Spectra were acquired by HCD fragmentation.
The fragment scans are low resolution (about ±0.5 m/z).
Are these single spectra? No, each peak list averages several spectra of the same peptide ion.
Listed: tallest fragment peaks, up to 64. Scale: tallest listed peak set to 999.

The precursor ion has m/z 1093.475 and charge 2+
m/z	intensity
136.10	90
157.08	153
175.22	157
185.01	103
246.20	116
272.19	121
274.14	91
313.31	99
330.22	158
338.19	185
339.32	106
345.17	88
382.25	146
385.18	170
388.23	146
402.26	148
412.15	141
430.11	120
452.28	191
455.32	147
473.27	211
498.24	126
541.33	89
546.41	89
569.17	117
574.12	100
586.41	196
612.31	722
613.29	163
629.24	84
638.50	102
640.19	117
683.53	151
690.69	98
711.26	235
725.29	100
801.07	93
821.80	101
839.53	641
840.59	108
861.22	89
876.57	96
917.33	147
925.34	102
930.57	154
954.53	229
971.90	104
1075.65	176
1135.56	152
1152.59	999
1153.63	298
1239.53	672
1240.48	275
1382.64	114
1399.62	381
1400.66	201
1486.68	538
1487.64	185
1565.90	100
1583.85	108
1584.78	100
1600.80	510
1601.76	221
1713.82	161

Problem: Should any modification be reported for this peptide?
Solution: Yes, it bears carbamidomethylation on C4, carbamidomethylation on C8 and carbamidomethylation on C15.

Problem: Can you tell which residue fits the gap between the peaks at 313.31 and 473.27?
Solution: The observed gap, 159.96, agrees with the residue mass of cysteine (C) with carbamidomethylation, 160.03.

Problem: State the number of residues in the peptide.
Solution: 18 residues in total.

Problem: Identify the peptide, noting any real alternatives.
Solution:
- ALQC[Carbamidomethyl]LNSC[Carbamidomethyl]SPTDQVC[Carbamidomethyl]NYR (confident)

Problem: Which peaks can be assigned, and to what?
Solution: immonium Y = 136.10, y(1) = 175.22, b(3) = 313.31, y(2) = 338.19, y(3) = 452.28, b(4)-H2O = 455.32, b(4) = 473.27, b(5) = 586.41, y(4) = 612.31, y(4) iso1 = 613.29, b(6)-NH3 = 683.53, y(5) = 711.26, y(13)²⁺ = 801.07, y(6) = 839.53, y(6) iso1 = 840.59, b(8)-NH3 = 930.57, y(7) = 954.53, y(9)-NH3 = 1135.56, y(9) = 1152.59, y(9) iso1 = 1153.63, y(10) = 1239.53, y(10) iso1 = 1240.48, y(11)-NH3 = 1382.64, y(11) = 1399.62, y(11) iso1 = 1400.66, y(12) = 1486.68, y(12) iso1 = 1487.64, y(13) = 1600.80, y(13) iso1 = 1601.76, y(14) = 1713.82

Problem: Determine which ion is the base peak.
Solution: Identity of m/z 1152.59: y(9) - the last 9 residues (PTDQVCNYR), charge 1+.

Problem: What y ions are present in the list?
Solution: y1, y2, y3, y4, y5, y6, y7, y9, y10, y11, y12, y13 and y14.